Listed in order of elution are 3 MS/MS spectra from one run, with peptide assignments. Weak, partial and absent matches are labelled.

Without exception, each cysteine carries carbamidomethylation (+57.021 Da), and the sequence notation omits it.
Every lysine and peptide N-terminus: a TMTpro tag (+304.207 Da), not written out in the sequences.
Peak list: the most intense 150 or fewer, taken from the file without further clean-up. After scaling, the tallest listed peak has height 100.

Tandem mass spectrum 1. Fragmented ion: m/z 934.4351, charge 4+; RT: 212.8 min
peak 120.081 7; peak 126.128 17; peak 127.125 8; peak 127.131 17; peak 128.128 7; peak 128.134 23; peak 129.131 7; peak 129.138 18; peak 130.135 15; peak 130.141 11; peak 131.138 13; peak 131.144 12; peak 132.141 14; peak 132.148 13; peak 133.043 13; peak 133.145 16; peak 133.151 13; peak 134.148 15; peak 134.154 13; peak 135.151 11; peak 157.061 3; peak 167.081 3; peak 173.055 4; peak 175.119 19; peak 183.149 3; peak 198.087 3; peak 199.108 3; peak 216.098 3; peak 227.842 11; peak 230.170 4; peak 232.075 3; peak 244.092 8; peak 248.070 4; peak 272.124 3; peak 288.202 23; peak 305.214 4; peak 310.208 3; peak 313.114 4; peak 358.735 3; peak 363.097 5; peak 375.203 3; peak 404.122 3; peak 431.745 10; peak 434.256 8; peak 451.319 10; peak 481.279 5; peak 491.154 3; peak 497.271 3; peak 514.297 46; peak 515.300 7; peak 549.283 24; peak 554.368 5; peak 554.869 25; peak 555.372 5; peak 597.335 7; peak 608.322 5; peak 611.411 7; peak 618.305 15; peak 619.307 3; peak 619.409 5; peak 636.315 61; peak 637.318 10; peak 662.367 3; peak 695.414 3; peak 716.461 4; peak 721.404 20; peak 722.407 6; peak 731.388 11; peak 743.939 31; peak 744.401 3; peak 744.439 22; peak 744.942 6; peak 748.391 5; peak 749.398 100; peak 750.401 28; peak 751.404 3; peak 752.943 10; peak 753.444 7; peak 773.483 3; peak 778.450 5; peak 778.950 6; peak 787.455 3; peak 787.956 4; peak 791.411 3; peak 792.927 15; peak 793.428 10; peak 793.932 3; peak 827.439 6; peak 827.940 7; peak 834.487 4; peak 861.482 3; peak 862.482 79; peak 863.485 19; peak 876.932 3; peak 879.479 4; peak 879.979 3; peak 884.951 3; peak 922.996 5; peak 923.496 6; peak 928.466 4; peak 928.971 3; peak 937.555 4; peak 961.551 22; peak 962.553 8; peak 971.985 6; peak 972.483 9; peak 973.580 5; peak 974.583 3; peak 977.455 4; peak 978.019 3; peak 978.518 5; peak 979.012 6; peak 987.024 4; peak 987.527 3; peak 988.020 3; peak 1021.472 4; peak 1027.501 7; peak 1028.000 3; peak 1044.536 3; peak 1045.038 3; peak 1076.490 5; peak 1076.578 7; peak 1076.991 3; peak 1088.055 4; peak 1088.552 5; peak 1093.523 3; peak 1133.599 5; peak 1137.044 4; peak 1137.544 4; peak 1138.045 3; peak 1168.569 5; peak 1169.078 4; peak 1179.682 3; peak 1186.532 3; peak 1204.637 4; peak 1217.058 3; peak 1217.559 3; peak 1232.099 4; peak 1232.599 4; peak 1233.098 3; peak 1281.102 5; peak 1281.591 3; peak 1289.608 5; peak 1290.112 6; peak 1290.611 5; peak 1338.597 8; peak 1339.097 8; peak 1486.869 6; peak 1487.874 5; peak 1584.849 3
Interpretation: EDSILVN[+0.9840]GACSDQSSDS[+79.9663]PPILEAIRT[+79.9663]PEIR
Match confidence: 90%
Bonds covered: 15 of 29
Precursor neutral mass: 3733.711 Da
Residues the ladder does not order: C10-S14, S15-S17, P19-T26, P27-E28
Interpreted peaks: reporter (126.128); reporter (127.125); reporter (127.131); reporter (128.128); reporter (128.134); reporter (129.131); reporter (129.138); reporter (130.135); reporter (130.141); reporter (131.138); reporter (131.144); reporter (132.141); reporter (132.148); immonium C(cam) (133.043); reporter (133.145); reporter (133.151); reporter (134.148); reporter (134.154); reporter (135.151); internal N[+0.9840]G (173.055); y(1) (175.119); internal QS-H2O (198.087); internal QS (216.098); internal AC (232.075); internal DQ (244.092); internal CS (248.070); internal VN[+0.9840]G (272.124); y(2) (288.202); tag ion (305.214); internal CSD (363.097); internal N[+0.9840]GAC (404.122); b(1) (434.256); internal CSDQ (491.154); y(4)-NH3 (497.271); y(4) (514.297); y(4) 13C (515.300); b(2) (549.283); y(5)-H3PO4 (597.335); a(3) (608.322); b(3)-H2O (618.305); b(3)-H2O 13C (619.307); b(3) (636.315); b(3) 13C (637.318); y(12)-H3PO4 2+ (695.414); a(4) (721.404); a(4) 13C (722.407); b(4)-H2O (731.388); y(13)-H3PO4 2+ (743.939); y(12) 2+ (744.401); y(13)-H3PO4 2+ 13C (744.439); y(13)-H3PO4 2+ 13C2 (744.942); b(4) (749.398); b(4) 13C (750.401); b(4) 13C2 (751.404); y(13) 2+ (792.927); y(13) 2+ 13C (793.428); y(13) 2+ 13C2 (793.932); y(14)-H3PO4 2+ (827.439); y(14)-H3PO4 2+ 13C (827.940); a(5) (834.487); b(5) (862.482); b(5) 13C (863.485); y(15)-H3PO4 2+ (884.951); y(16)-H3PO4 2+ (928.466); y(16)-H3PO4 2+ 13C (928.971); y(8)-H3PO4 (937.555); b(6) (961.551); b(6) 13C (962.553); y(17)-H3PO4 2+ (971.985); y(17)-H3PO4 2+ 13C (972.483); y(16) 2+ (977.455); y(18)-NH3 2+ (1076.490); b(7) (1076.578); y(18)-NH3 2+ 13C (1076.991); y(19)-H3PO4 2+ (1093.523); b(8) (1133.599); y(20)-H3PO4 2+ (1137.044); y(20)-H3PO4 2+ 13C (1137.544); y(20)-H3PO4 2+ 13C2 (1138.045); y(10)-H3PO4 (1179.682); b(9) (1204.637); y(21)-H3PO4 2+ (1217.058); y(21)-H3PO4 2+ 13C (1217.559); y(24)-H3PO4 2+ (1338.597); y(24)-H3PO4 2+ 13C (1339.097); y(13)-H3PO4 (1486.869); y(13)-H3PO4 13C (1487.874); y(13) (1584.849)

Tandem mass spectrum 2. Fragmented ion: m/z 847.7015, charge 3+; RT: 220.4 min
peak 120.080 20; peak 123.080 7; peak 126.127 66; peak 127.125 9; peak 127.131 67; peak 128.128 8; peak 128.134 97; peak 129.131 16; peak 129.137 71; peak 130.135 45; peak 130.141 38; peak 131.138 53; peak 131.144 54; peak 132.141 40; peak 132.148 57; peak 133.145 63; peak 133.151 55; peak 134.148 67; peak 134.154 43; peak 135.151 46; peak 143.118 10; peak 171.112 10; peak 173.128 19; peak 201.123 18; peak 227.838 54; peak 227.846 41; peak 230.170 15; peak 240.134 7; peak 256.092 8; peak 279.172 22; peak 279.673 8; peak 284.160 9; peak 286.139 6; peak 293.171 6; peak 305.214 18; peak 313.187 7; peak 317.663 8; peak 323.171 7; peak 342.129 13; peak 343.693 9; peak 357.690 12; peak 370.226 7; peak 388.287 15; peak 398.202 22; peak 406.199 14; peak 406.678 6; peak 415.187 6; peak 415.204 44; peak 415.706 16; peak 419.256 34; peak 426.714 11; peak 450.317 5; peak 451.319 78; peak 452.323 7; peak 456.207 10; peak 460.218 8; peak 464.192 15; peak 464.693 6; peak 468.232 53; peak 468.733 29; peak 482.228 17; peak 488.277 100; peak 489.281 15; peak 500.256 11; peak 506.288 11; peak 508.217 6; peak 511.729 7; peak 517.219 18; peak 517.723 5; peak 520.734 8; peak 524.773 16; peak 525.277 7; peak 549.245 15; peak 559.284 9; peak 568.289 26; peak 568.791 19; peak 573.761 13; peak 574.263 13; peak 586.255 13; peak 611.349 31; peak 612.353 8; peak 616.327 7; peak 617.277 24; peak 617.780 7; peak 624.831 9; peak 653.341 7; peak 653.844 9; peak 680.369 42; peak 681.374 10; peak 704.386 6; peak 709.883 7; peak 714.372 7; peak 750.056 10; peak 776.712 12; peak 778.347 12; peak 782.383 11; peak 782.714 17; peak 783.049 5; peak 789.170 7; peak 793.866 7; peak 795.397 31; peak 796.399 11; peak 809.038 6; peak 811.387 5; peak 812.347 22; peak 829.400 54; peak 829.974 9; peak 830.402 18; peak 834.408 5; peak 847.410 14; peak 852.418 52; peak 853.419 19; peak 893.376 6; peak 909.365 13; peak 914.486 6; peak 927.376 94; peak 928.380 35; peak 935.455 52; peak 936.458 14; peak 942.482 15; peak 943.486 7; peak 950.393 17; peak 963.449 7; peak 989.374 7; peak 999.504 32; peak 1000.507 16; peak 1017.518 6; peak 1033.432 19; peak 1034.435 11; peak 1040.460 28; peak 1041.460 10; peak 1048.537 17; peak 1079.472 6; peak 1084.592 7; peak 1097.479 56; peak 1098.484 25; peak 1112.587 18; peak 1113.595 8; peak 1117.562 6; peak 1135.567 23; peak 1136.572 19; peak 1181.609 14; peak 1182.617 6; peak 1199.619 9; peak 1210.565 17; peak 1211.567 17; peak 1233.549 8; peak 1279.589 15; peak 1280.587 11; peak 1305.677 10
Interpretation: NS[+79.9663]PEDLGLSLT[+79.9663]GDS[+79.9663]CK
Match confidence: 99%
Bonds covered: 12 of 15
Precursor neutral mass: 2540.083 Da
Residues the ladder does not order: P3-E4, S9-T11
Interpreted peaks: reporter (126.127); reporter (127.125); reporter (127.131); reporter (128.128); reporter (128.134); reporter (129.131); reporter (129.137); reporter (130.135); reporter (130.141); reporter (131.138); reporter (131.144); reporter (132.141); reporter (132.148); reporter (133.145); reporter (133.151); reporter (134.148); reporter (134.154); reporter (135.151); internal LG-CO (143.118); internal LG (171.112); internal LS-CO (173.128); internal LS (201.123); internal DLG (286.139); tag ion (305.214); internal PED (342.129); y(4)-H3PO4 2+ (398.202); b(1) (419.256); y(5)-H3PO4 2+ (426.714); y(1) (451.319); y(1) 13C (452.323); b(2)-H3PO4 (488.277); b(2)-H3PO4 13C (489.281); y(6)-H3PO4 2+ (517.219); y(6)-H3PO4 2+ 13C (517.723); y(7)-H3PO4 2+ (573.761); y(7)-H3PO4 2+ 13C (574.263); b(2) (586.255); y(2) (611.349); y(2) 13C (612.353); y(8)-H3PO4 2+ (617.277); y(8)-H3PO4 2+ 13C (617.780); y(3)-H3PO4 (680.369); y(3)-H3PO4 13C (681.374); b(4)-H3PO4 (714.372); y(3) (778.347); y(4)-H3PO4 (795.397); y(4)-H3PO4 13C (796.399); b(4) (812.347); b(5)-H3PO4 (829.400); b(5)-H3PO4 13C (830.402); y(5)-H3PO4 (852.418); y(5)-H3PO4 13C (853.419); y(4) (893.376); b(5)-H2O (909.365); b(5) (927.376); b(5) 13C (928.380); b(6)-H3PO4 (942.482); b(6)-H3PO4 13C (943.486); y(5) (950.393); b(7)-H3PO4 (999.504); b(7)-H3PO4 13C (1000.507); y(6)-H3PO4 (1033.432); y(6)-H3PO4 13C (1034.435); b(6) (1040.460); b(6) 13C (1041.460); b(7)-H2O (1079.472); b(7) (1097.479); b(7) 13C (1098.484); b(8)-H3PO4 (1112.587); b(8)-H3PO4 13C (1113.595); b(9)-H3PO4 (1199.619); b(8) (1210.565); b(8) 13C (1211.567); y(8)-H3PO4 (1233.549); b(9)-H2O (1279.589); b(9)-H2O 13C (1280.587)

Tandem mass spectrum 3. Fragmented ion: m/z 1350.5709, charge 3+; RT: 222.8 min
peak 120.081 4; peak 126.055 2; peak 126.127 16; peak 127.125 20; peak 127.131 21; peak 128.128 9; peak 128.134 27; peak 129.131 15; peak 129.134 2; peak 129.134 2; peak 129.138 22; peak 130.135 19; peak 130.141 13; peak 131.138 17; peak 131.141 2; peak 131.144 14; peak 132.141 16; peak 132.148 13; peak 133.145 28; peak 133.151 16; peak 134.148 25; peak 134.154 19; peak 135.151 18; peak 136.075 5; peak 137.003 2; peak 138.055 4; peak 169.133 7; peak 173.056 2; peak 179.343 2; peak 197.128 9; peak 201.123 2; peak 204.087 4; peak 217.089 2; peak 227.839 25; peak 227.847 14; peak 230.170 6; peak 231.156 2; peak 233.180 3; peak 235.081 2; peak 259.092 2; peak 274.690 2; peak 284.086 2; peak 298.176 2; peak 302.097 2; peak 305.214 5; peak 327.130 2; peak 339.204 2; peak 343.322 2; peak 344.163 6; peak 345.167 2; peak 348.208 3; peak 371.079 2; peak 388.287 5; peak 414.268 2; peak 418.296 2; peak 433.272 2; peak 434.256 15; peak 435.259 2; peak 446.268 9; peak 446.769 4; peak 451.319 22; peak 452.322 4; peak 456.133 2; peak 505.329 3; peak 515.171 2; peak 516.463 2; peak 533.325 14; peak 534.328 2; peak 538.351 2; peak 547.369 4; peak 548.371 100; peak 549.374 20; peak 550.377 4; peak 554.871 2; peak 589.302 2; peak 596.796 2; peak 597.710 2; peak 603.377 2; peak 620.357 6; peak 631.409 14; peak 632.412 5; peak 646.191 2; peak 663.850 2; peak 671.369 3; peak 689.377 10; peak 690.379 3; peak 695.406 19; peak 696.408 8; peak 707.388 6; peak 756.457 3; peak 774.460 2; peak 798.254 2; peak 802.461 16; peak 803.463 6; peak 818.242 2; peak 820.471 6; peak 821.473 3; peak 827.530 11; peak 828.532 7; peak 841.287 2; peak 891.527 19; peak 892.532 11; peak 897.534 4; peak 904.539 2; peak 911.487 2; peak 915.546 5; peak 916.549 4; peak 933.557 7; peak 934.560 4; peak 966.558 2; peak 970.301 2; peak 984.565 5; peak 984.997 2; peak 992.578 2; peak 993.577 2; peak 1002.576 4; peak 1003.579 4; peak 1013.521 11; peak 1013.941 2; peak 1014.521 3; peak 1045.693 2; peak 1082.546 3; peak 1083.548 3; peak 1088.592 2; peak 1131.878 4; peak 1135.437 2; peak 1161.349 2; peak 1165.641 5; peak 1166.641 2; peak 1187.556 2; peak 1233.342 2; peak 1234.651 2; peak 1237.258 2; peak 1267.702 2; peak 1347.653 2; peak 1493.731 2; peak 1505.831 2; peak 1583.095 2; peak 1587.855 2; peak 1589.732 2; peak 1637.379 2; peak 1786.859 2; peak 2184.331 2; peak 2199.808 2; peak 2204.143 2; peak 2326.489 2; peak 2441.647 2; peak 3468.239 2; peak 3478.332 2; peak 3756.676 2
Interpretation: EVSSLLS[+79.9663]YT[+79.9663]QDLTGDGDGEDGDGS[+79.9663]DTPVM[+15.9949]PK
Match confidence: 45%
Next best: EVSSLLS[+79.9663]YT[+79.9663]QDLT[+79.9663]GDGDGEDGDGSDTPVM[+15.9949]PK (20%); EVSSLLS[+79.9663]YT[+79.9663]QDLTGDGDGEDGDGSDT[+79.9663]PVM[+15.9949]PK (10%); EVSSLLS[+79.9663]YTQDLT[+79.9663]GDGDGEDGDGS[+79.9663]DTPVM[+15.9949]PK (10%); anything else (15%)
The fragments leave the site open.
Precursor neutral mass: 4048.691 Da
Interpreted peaks for the first candidate: reporter (126.127); reporter (127.125); reporter (127.131); reporter (128.128); reporter (128.134); reporter (129.131); reporter (129.134); reporter (129.134); reporter (129.138); reporter (130.135); reporter (130.141); reporter (131.138); reporter (131.141); reporter (131.144); reporter (132.141); reporter (132.148); reporter (133.145); reporter (133.151); reporter (134.148); reporter (134.154); reporter (135.151); immonium Y (136.075); internal PV-CO (169.133); internal GD (173.056); internal PV (197.128); internal SL (201.123); y(2) 2+ (274.690); internal DGE-H2O (284.086); internal TPV (298.176); internal DGE (302.097); tag ion (305.214); internal PVM[+15.9949] (344.163); internal PVM[+15.9949] 13C (345.167); y(3) 2+ (348.208); y(5)-CH4SO 2+ (414.268); b(1) (434.256); b(1) 13C (435.259); y(5) 2+ (446.268); y(5) 2+ 13C (446.769); y(1) (451.319); y(1) 13C (452.322); a(2) (505.329); b(2) (533.325); b(2) 13C (534.328); y(2) (548.371); y(2) 13C (549.374); y(2) 13C2 (550.377); b(3) (620.357); y(3)-CH4SO (631.409); y(3)-CH4SO 13C (632.412); b(4)-H2O (689.377); b(4)-H2O 13C (690.379); y(3) (695.406); y(3) 13C (696.408); b(4) (707.388); b(5)-H2O (802.461); b(5)-H2O 13C (803.463); b(5) (820.471); b(5) 13C (821.473); y(5)-CH4SO (827.530); y(5)-CH4SO 13C (828.532); y(5) (891.527); y(5) 13C (892.532); b(6)-H2O (915.546); b(6)-H2O 13C (916.549); b(6) (933.557); b(6) 13C (934.560); y(6) (992.578); y(6) 13C (993.577); b(7)-H3PO4 (1002.576); b(7)-H3PO4 13C (1003.579); b(7)-H2O (1082.546); b(7)-H2O 13C (1083.548); b(8)-H3PO4 (1165.641); b(8)-H3PO4 13C (1166.641); b(11)-H3PO4 (1589.732)

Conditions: The sample derives from Homo sapiens. Sample details: method: TMTpro 18-plex, Orbitrap HCD MS2. The proteins were cleaved with trypsin. Fragmentation = HCD.